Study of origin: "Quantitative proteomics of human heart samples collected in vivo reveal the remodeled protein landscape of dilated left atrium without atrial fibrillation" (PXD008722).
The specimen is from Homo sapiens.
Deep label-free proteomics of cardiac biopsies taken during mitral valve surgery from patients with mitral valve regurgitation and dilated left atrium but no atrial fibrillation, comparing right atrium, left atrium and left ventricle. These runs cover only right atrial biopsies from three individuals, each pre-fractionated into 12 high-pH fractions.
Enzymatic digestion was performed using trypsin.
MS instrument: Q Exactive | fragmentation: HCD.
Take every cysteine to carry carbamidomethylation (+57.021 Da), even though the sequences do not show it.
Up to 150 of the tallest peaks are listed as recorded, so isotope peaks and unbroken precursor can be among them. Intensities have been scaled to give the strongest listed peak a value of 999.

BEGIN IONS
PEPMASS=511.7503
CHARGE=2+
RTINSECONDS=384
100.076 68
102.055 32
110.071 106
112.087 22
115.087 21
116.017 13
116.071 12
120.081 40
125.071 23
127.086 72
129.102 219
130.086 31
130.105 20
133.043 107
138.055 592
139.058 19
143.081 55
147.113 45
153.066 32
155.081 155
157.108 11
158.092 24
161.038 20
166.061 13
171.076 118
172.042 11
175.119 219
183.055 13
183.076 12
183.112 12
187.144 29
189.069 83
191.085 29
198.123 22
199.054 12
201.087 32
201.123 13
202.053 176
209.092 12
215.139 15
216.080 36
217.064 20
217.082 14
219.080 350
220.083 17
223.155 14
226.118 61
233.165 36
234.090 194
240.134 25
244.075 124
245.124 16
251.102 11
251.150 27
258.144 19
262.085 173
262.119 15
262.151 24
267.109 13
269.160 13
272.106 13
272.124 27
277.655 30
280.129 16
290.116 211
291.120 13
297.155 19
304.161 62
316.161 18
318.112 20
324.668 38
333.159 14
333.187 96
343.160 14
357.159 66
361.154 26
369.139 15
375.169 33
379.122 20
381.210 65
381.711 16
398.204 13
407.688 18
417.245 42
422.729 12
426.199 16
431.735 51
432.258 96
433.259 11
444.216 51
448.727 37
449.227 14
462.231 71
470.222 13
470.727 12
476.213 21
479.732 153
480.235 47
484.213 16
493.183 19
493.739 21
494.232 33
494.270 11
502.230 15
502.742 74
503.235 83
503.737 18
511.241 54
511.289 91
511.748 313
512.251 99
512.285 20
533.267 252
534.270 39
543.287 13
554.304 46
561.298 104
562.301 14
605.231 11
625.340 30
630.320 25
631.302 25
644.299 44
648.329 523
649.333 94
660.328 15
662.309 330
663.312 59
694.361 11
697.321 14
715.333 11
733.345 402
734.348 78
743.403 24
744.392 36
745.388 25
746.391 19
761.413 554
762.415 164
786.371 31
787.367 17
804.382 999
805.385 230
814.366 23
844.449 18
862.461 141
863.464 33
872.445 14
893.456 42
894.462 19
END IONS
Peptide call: CTLSEKER - 0.99
Mods: only the fixed ones; Chemical formula: C40H71N13O16S; Calculated monoisotopic mass: 1021.4862 Da; Mass error: -0.2 ppm; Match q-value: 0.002; Protein: Albumin (ALB, P02768); Residues: 538-545; Residues whose order the peaks leave open: none
Ion assignments: y6 at 761.413; y5 at 648.329; precursor++ at 511.748; y1 at 175.119; a2 at 234.090; b2 at 262.085; y6 iso1 at 762.415; y7 at 862.461; b2-H2O at 244.075; a1 at 133.043; y4 at 561.298; precursor++ iso1 at 512.251; y3 at 432.258; y5 iso1 at 649.333; precursor-NH3++ at 503.235; precursor-H2O++ at 502.742; b3-H2O at 357.159; y6++ at 381.210; y2 at 304.161; y7++ at 431.735; y5++ at 324.668; y6-NH3 at 744.392; y7 iso1 at 863.464; b3 at 375.169; Imm-E at 102.055; y5-H2O at 630.320; y5-NH3 at 631.302; y6-NH3 iso1 at 745.388; y1-NH3 at 158.092; y6-H2O at 743.403; Imm-R-NH3 at 112.087; y6-NH3 iso2 at 746.391; y7-H2O at 844.449; precursor-NH3++ iso1 at 503.737; y6++ iso1 at 381.711; y4 iso1 at 562.301; y4-H2O at 543.287; y7-H2O++ at 422.729; y3 iso1 at 433.259; y1-H2O at 157.108